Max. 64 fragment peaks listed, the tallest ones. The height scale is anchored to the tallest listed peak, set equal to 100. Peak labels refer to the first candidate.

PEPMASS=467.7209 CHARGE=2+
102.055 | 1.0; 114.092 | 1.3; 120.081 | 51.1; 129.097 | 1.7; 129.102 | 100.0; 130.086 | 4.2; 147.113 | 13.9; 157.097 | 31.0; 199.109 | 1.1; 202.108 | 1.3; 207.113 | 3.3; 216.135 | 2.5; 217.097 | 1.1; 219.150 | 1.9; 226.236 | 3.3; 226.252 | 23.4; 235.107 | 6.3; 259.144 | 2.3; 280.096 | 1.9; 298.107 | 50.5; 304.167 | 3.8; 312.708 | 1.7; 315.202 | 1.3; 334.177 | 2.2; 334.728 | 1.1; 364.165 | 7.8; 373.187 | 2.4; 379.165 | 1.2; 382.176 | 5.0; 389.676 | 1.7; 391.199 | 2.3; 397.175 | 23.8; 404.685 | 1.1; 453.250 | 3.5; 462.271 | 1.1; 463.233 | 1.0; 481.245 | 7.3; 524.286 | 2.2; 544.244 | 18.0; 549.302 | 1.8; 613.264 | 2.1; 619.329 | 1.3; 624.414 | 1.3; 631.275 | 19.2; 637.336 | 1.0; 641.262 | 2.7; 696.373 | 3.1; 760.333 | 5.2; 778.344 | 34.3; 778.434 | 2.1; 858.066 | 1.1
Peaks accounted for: 120.08 (F immonium) | 129.10 (a2) | 130.09 (y1-NH3) | 147.11 (y1) | 157.10 (b2) | 207.11 (FS-CO internal) | 217.10 (FS-H2O internal) | 235.11 (FS internal) | 280.10 (y2-H2O) | 298.11 (y2) | 304.17 (b3) | 334.18 (VFS internal) | 364.17 (FSF-H2O internal) | 373.19 (b4-H2O) | 379.17 (y3-H2O) | 382.18 (FSF internal) | 389.68 (y6++) | 391.20 (b4) | 397.18 (y3) | 481.25 (VFSF internal) | 544.24 (y4) | 613.26 (y5-H2O) | 619.33 (b6-H2O) | 631.28 (y5) | 637.34 (b6) | 760.33 (y6-H2O) | 778.34 (y6)
Assignment: GVFSFVC(triox)K
Confidence: very likely, 90%
Modifications: trioxidation on C7
Formula: C42H63N9O13S
Explained intensity: 86%
Bonds covered: 6 of 7
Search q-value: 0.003
Neutral mass: 933.427 Da
Residues the ladder does not order: G1-V2

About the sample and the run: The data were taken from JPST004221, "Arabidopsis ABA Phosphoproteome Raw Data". Sampled organism(s): Arabidopsis thaliana. The study tracks how the Arabidopsis phosphoproteome responds to abscisic acid over time in shoots and roots. Two-week-old wild-type Col-0 seedlings were treated with 50 µM ABA for 0, 15, 30 and 90 min, with three independent biological replicates per condition. enzyme=trypsin. Instrument and fragmentation method: Q Exactive, HCD.